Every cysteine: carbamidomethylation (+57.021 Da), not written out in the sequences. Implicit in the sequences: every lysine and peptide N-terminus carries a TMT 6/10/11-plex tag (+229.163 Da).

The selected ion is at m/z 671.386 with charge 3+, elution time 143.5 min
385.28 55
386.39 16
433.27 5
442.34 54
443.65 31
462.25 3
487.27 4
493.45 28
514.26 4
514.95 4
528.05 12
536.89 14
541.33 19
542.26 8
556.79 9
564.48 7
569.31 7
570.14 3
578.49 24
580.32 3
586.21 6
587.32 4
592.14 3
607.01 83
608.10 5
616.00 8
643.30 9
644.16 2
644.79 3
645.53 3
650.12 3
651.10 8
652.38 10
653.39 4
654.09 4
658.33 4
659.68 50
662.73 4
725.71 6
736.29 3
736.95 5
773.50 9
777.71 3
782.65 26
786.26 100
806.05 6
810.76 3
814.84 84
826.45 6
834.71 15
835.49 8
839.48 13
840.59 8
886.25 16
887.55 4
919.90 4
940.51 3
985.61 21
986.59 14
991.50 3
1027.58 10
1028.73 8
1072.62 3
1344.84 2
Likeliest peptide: MTPVDLVSTGIQVGPLR 99%
PTMs: only the fixed ones
Molecular formula: C86[13C]4H155N22[15N]O26S
Theoretical neutral mass: 2011.1339 Da
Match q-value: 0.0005
Source protein: dihydropyrimidine dehydrogenase (NADP(+)) (PAPYR_2780, A0ABQ8UP25)
Residues: 517-533
Species: Paratrimastix pyriformis
Residues whose order the peaks leave open: P3-V4, L6-V7, I11-Q12, P15-R17
Peak assignments: b13²⁺ 786.26, b14²⁺ 814.84, b10-H2O²⁺ 607.01, y3 385.28, y4 442.34, b7²⁺ 493.45, y7 782.65, b9-H2O²⁺ 578.49, b7 985.61, y5 541.33, y3 isotope 386.39, b8²⁺ 536.89, b7 isotope 986.59, y8 839.48, b8-H2O²⁺ 528.05, y6-NH3 652.38, y10 1027.58, b5 773.50, y8 isotope 840.59, y10 isotope 1028.73, y5 isotope 542.26, b10²⁺ 616.00, y16²⁺ 826.45, y10²⁺ 514.26, b4 658.33, y6-NH3 isotope 653.39, y9 940.51, b2 462.25, b8 1072.62

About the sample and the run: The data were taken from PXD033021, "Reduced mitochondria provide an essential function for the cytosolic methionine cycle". The material is from Paratrimastix pyriformis. Differential centrifugation fractions (9 pellets plus cytosol); SP3 trypsin digestion; TMT10plex labelling; pooled and high-pH reversed-phase fractionated into 8 fractions; nanoLC on 50 cm EASY-Spray column, Orbitrap Fusion SPS-MS3. Sample details: material: cells; tmt channels: differential centrifugation subcellular fractions (LOPIT). The protease used was trypsin. For these measurements the instrument was Orbitrap Fusion and fragmentation was done by CID. Low-resolution MS/MS; allow 0.5 m/z on fragment masses.